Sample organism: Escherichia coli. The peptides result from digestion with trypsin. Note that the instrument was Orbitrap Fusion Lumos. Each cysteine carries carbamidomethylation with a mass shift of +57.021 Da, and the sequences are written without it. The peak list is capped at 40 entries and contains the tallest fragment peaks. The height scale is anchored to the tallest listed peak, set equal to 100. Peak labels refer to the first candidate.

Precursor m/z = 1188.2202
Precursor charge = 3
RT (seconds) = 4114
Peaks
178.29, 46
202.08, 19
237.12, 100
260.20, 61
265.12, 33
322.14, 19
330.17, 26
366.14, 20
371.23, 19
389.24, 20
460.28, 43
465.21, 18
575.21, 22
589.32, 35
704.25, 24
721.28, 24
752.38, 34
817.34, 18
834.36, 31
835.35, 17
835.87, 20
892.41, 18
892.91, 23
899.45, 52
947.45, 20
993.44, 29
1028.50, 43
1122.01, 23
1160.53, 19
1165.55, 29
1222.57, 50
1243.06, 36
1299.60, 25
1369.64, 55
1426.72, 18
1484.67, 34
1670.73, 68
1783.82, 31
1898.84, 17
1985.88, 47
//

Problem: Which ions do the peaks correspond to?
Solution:
y2+ 260.20
y3+ 389.24
y4+ 460.28
y5+ 589.32
y6+ 752.38
y7+ 899.45
y8+ 1028.50
y9+ 1165.55
y10+ 1222.57
y11+ 1369.64
y12+ 1484.67
y14+ 1670.73
y14++ 835.87
y15+ 1783.82
y15++ 892.41
y16+ 1898.84
y17+ 1985.88
y17++ 993.44
y20++ 1122.01
y23++ 1243.06
y24++ 1299.60
b2+ 265.12
b3+ 322.14
y3-H2O+ 371.23
b7-H2O+ 721.28
b8-H2O+ 834.36
b8-NH3+ 835.35
b9-H2O+ 947.45
a2+ 237.12
int(SN) 202.08
int(SEL) 330.17
y15++ 13C 892.91

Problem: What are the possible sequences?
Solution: TYGSNSELLLGNAGTVSDLGEDFGHEFYEAELK
ID confidence: firm

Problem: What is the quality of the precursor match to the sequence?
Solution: The mass error is -1.0 ppm, as the calculated m/z is 1188.2214.

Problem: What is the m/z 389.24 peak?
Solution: The peak at m/z 389.24 belongs to y3+, i.e. the last 3 residues (ELK), charge 1+.

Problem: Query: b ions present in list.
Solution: b2 and b3.